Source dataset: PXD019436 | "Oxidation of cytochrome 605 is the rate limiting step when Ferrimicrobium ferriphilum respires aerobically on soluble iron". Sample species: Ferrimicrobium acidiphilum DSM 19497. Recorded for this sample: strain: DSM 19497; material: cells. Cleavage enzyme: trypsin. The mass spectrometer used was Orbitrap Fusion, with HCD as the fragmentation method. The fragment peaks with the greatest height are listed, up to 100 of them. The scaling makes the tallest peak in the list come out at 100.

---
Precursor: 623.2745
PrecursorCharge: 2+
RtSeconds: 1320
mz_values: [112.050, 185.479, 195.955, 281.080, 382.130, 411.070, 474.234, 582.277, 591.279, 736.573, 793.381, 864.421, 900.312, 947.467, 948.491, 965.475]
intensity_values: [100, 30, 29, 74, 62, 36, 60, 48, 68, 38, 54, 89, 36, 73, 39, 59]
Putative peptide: IGEVHEGAATM[Oxidation]D
Certainty: leaning
Assignments:
* 281.080 = y2
* 382.130 = y3
* 793.381 = b8
* 864.421 = b9
* 965.475 = b10
* 947.467 = b10-H2O
* 474.234 = b10-H2O 2+
* 591.279 = precursor-CH4SO 2+